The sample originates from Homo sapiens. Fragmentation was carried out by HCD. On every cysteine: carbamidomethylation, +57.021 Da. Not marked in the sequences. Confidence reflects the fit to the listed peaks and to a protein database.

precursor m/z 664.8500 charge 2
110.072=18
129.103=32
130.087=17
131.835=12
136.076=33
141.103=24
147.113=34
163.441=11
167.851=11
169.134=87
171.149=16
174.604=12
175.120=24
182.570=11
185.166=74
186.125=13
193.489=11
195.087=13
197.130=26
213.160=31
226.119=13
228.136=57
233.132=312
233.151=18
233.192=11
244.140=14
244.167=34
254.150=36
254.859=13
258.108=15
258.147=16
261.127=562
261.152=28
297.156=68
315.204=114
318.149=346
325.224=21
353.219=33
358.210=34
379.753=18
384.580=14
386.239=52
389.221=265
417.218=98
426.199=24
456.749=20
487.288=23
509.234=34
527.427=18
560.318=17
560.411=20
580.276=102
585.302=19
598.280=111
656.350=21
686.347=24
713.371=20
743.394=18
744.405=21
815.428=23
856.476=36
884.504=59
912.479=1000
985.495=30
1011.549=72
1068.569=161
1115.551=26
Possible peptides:
* M[Oxidation]LGVPAQETAPAK | very high, 99%
Elemental formula: C57H97N15O19S
Precursor error: +3.7 ppm
Matched intensity: 73%
From protein: Thiamine-triphosphatase (THTPA, Q9BU02)
Position in protein: 181-193
Measured neutral mass: 1327.685 Da
Assignments: 147.11 y1; 315.20 y3; 386.24 y4; 487.29 y5; 815.43 y8; 912.48 y9; 456.75 y9++; 1011.55 y10; 1068.57 y11; 261.13 b2; 318.15 b3; 417.22 b4; 585.30 b6; 713.37 b7; 129.10 y1-H2O; 130.09 y1-NH3; 197.13 b2-CH4SO; 254.15 b3-CH4SO; 353.22 b4-CH4SO; 233.13 a2; 389.22 a4; 258.11 int QE; 297.16 int PAQ; 426.20 int PAQE